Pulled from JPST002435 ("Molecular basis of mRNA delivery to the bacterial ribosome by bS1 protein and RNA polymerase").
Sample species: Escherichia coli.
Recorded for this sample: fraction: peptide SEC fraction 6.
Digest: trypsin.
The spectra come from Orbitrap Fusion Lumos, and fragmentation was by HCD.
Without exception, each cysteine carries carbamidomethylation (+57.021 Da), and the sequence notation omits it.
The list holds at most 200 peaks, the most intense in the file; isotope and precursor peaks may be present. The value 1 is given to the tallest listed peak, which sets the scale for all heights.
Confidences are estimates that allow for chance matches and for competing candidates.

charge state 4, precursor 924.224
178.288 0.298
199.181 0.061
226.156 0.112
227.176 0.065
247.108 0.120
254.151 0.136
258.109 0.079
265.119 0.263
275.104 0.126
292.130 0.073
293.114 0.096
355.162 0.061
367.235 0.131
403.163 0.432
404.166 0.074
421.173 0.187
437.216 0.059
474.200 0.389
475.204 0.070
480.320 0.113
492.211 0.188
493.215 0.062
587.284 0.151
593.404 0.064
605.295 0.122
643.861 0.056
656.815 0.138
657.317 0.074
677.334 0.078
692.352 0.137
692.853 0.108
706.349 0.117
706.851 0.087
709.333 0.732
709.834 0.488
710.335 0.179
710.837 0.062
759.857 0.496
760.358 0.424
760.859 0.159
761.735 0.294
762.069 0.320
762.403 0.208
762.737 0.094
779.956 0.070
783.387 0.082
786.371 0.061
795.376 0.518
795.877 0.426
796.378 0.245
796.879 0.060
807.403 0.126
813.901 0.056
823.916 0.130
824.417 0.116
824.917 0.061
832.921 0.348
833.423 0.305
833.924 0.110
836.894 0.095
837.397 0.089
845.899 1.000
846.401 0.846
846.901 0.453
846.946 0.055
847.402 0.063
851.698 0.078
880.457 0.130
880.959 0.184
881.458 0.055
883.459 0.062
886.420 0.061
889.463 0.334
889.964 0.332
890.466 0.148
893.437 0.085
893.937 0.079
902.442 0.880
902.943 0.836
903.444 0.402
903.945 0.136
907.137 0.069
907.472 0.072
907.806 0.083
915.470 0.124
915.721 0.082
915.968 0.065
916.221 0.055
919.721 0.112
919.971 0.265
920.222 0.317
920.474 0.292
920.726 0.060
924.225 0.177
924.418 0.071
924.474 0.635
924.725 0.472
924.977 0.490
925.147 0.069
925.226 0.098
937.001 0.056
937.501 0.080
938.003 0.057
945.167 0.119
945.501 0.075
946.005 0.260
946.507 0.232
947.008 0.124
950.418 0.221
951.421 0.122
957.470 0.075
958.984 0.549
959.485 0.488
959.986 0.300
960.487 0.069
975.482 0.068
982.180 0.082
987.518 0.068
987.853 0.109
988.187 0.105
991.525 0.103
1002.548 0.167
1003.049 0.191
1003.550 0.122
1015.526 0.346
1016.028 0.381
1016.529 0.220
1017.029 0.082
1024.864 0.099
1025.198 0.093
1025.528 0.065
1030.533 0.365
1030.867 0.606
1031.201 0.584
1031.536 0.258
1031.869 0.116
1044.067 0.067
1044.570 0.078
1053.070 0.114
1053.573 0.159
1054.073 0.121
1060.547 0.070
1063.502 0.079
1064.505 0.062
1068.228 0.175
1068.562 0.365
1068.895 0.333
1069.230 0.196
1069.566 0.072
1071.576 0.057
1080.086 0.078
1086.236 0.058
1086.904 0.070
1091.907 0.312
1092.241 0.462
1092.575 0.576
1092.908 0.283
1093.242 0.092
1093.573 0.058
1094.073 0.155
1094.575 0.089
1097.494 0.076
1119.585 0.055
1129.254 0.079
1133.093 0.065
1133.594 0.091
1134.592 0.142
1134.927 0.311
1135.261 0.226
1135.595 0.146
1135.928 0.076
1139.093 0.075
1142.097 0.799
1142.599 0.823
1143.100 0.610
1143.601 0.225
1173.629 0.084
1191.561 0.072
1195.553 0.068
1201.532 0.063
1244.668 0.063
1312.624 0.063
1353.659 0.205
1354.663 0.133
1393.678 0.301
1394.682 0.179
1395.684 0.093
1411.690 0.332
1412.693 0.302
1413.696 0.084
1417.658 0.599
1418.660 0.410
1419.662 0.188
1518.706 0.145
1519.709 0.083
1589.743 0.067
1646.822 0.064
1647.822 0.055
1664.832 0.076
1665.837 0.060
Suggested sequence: EYQAIEQLAEHVPGVLLLTATPEQLGM[+15.9949]ESHFAR (very high)
Mods: oxidation on M27
Chemical formula: C164H257N43O52S
Monoisotopic mass: 3692.8508 Da
Intensity explained: 90%
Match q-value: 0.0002
From protein: RNA polymerase-associated protein RapA (rapA, P60241)
Measured neutral mass: 3692.867 Da
Order not shown by the fragments: E1-Y2, Q7-L8, E10-H11, P13-G14, P22-E23, G26-R33
Fragment assignments: 950.42 [y8], 1063.50 [y9], 1191.56 [y10], 1417.66 [y12], 709.33 [y12^2], 1518.71 [y13], 759.86 [y13^2], 1589.74 [y14], 795.38 [y14^2], 845.90 [y15^2], 902.44 [y16^2], 958.98 [y17^2], 1015.53 [y18^2], 1142.10 [y21^2], 761.74 [y21^3], 883.46 [y24^3], 907.14 [y25^3], 987.52 [y27^3], 1030.53 [y28^3], 1068.23 [y29^3], 1091.91 [y30^3], 1134.59 [y31^3], 293.11 [b2], 421.17 [b3], 492.21 [b4], 605.30 [b5], 975.48 [b8], 1312.62 [b11], 656.82 [b11^2], 1411.69 [b12], 706.35 [b12^2], 783.39 [b14^2], 1664.83 [b15], 832.92 [b15^2], 889.46 [b16^2], 946.01 [b17^2], 1002.55 [b18^2], 1053.07 [b19^2], 886.42 [y8-CH4SO], 1353.66 [y12-CH4SO], 677.33 [y12-CH4SO^2], 786.37 [y14-H2O^2], 813.90 [y15-CH4SO^2], 836.89 [y15-H2O^2], 893.44 [y16-H2O^2], 1133.09 [y21-H2O^2], 275.10 [b2-H2O], 403.16 [b3-H2O], 474.20 [b4-H2O], 587.28 [b5-H2O], 957.47 [b8-H2O], 1393.68 [b12-H2O], 1646.82 [b15-H2O], 823.92 [b15-H2O^2], 880.46 [b16-H2O^2], 937.00 [b17-H2O^2], 1044.07 [b19-H2O^2], 1080.09 [b20-NH3^2], 265.12 [a2], 919.72 [precursor-H2O^4], 919.97 [precursor-NH3^4], 924.23 [precursor^4], 199.18 [internal LL-CO], 227.18 [internal LL], 254.15 [internal VPG], 258.11 [internal EQ], 292.13 [internal YQ], 355.16 [internal PEQ], 367.24 [internal PGVL], 437.22 [internal AEHV], 480.32 [internal PGVLL], 593.40 [internal PGVLLL], 404.17 [b3-H2O M+1], 475.20 [b4-H2O M+1], 493.22 [b4 M+1], 657.32 [b11^2 M+1], 706.85 [b12^2 M+1], 709.83 [y12^2 M+1], 710.34 [y12^2 M+2], 710.84 [y12^2 M+3], 760.36 [y13^2 M+1], 760.86 [y13^2 M+2], 762.07 [y21^3 M+1], 762.40 [y21^3 M+2], 762.74 [y21^3 M+3], 795.88 [y14^2 M+1], 796.38 [y14^2 M+2], 796.88 [y14^2 M+3], 824.42 [b15-H2O^2 M+1], 824.92 [b15-H2O^2 M+2], 833.42 [b15^2 M+1], 833.92 [b15^2 M+2], 837.40 [y15-H2O^2 M+1], 846.40 [y15^2 M+1], 846.90 [y15^2 M+2], 847.40 [y15^2 M+3], 880.96 [b16-H2O^2 M+1], 881.46 [b16-H2O^2 M+2], 889.96 [b16^2 M+1], 890.47 [b16^2 M+2], 893.94 [y16-H2O^2 M+1], 902.94 [y16^2 M+1], 903.44 [y16^2 M+2], 903.95 [y16^2 M+3], 907.47 [y25^3 M+1], 907.81 [y25^3 M+2], 920.22 [precursor-NH3^4 M+1], 920.47 [precursor-NH3^4 M+2], 920.73 [precursor-NH3^4 M+3], 924.47 [precursor^4 M+1], 924.73 [precursor^4 M+2], 924.98 [precursor^4 M+3], 937.50 [b17-H2O^2 M+1], 938.00 [b17-H2O^2 M+2], 946.51 [b17^2 M+1], 947.01 [b17^2 M+2], 951.42 [y8 M+1], 959.49 [y17^2 M+1], 959.99 [y17^2 M+2], 960.49 [y17^2 M+3], 987.85 [y27^3 M+1], 988.19 [y27^3 M+2], 1003.05 [b18^2 M+1], 1003.55 [b18^2 M+2], 1016.03 [y18^2 M+1], 1016.53 [y18^2 M+2], 1017.03 [y18^2 M+3], 1030.87 [y28^3 M+1], 1031.20 [y28^3 M+2], 1031.54 [y28^3 M+3], 1044.57 [b19-H2O^2 M+1], 1053.57 [b19^2 M+1], 1054.07 [b19^2 M+2], 1064.51 [y9 M+1], 1068.56 [y29^3 M+1], 1068.90 [y29^3 M+2], 1069.23 [y29^3 M+3], 1092.24 [y30^3 M+1], 1092.58 [y30^3 M+2], 1092.91 [y30^3 M+3], 1133.59 [y21-H2O^2 M+1], 1134.93 [y31^3 M+1], 1135.26 [y31^3 M+2], 1135.60 [y31^3 M+3], 1142.60 [y21^2 M+1], 1143.10 [y21^2 M+2], 1143.60 [y21^2 M+3], 1354.66 [y12-CH4SO M+1], 1394.68 [b12-H2O M+1], 1395.68 [b12-H2O M+2], 1412.69 [b12 M+1], 1413.70 [b12 M+2], 1418.66 [y12 M+1], 1419.66 [y12 M+2], 1519.71 [y13 M+1], 1647.82 [b15-H2O M+1], 1665.84 [b15 M+1]